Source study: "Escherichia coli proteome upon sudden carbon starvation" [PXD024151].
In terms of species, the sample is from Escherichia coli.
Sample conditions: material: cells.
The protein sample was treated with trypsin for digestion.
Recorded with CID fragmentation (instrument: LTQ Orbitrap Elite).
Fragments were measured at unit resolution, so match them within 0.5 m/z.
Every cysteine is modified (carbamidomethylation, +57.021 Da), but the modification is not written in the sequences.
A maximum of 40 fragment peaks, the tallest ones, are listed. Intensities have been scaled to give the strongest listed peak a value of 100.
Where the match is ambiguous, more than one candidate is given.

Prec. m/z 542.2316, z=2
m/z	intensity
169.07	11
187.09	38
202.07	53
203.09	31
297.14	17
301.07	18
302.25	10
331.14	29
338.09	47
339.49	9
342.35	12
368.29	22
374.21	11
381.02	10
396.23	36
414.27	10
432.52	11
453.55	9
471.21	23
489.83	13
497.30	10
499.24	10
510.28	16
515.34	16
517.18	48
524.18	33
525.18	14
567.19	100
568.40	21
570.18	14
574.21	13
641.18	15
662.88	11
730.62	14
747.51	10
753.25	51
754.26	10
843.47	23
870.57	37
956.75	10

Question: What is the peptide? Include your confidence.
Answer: SDQWGGDYR
Assignment confidence: 0.99

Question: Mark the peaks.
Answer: 331.14 = b3; 338.09 = y2; 368.29 = y6-H2O(2+); 489.83 = y8-H2O(2+); 510.28 = y4; 517.18 = b4; 567.19 = y5; 574.21 = b5; 753.25 = y6; 754.26 = y6 iso1

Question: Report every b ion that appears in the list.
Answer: b3, b4 and b5.